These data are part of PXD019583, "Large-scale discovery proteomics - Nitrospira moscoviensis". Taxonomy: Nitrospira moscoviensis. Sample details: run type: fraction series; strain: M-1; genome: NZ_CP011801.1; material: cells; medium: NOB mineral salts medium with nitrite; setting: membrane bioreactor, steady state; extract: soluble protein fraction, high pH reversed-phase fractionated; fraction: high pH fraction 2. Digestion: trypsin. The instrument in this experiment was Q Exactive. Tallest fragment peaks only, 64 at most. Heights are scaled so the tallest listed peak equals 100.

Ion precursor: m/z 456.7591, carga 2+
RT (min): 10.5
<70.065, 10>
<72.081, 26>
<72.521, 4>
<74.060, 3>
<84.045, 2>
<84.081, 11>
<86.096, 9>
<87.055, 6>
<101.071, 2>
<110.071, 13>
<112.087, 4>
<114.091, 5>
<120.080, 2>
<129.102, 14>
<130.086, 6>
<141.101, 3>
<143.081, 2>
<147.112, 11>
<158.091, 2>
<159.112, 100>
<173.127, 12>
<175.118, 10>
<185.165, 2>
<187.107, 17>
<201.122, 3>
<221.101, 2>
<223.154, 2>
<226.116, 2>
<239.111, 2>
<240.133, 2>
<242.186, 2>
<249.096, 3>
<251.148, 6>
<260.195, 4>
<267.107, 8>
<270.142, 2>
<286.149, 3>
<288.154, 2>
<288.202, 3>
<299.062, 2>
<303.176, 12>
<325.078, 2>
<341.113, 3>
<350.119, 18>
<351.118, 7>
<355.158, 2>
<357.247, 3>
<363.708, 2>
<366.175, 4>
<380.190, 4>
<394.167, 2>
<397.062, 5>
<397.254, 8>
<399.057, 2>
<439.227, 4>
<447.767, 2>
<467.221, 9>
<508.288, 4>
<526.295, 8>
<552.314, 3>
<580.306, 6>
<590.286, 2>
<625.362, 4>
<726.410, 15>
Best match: SVTVEHLK
Confidence in the match: 0.99
PTMs: none | Elemental formula: C40H69N11O13 | Calculated monoisotopic mass: 911.5076 Da | Bonds covered: 6 of 7 | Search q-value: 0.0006 | Taxon: Nitrospira moscoviensis | Order taken from the database: S1-V2
Assigned peaks: 147.112 -> y1 +K, 260.195 -> y2 +L, 397.254 -> y3 +H, 526.295 -> y4 +E, 625.362 -> y5 +V, 726.410 -> y6 +T, 363.708 -> y6²⁺, 187.107 -> b2 +SV, 288.154 -> b3 +T, 129.102 -> y1-H2O, 130.086 -> y1-NH3, 242.186 -> y2-H2O, 508.288 -> y4-H2O, 270.142 -> b3-H2O, 159.112 -> a2, 173.127 -> internal VT-CO, 201.122 -> internal VT, 223.154 -> internal HL-CO, 239.111 -> internal EH-CO, 249.096 -> internal EH-H2O, 251.148 -> internal HL, 267.107 -> internal EH, 366.175 -> internal VEH, 380.190 -> internal EHL, 467.221 -> internal TVEH, 72.081 -> V immonium, 74.060 -> T immonium, 84.045 -> E-H2O immonium, 84.081 -> K-NH3 immonium, 86.096 -> L/I immonium, 110.071 -> H immonium